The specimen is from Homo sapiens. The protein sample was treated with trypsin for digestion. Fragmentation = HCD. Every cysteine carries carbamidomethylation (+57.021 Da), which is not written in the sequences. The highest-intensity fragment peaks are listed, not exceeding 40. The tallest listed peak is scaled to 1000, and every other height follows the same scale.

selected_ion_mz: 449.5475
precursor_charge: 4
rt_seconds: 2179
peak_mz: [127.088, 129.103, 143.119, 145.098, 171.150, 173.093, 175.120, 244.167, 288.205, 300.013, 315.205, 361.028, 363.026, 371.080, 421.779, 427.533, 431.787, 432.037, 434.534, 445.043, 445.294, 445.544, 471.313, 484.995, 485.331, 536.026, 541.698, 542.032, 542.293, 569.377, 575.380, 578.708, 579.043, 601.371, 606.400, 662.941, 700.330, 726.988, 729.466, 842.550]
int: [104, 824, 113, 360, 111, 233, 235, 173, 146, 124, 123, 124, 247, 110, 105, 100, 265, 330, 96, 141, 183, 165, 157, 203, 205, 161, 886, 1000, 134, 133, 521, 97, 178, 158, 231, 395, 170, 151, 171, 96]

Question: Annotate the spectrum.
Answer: 244.167 (y2 +PK) | 601.371 (y5 +KQT) | 729.466 (y6 +K) | 842.550 (y7 +I) | 421.779 (y7 2+) | 471.313 (y8 2+ +V) | 606.400 (y11 2+ +AAK) | 662.941 (y12 2+ +L) | 726.988 (y13 2+ +K) | 484.995 (y13 3+) | 541.698 (y15 3+ +GL) | 575.380 (y16 3+ +T) | 431.787 (y16 4+) | 173.093 (b2 +AT) | 129.103 (y1-H2O) | 145.098 (a2) | 445.043 (prec-H2O 4+) | 445.294 (prec-NH3 4+) | 432.037 (y16 4+ 13C) | 445.544 (prec-NH3 4+ 13C) | 485.331 (y13 3+ 13C) | 542.032 (y15 3+ 13C)

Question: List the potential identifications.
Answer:
* ATGLKLAAKVIKKQTPK (confidence 0.99)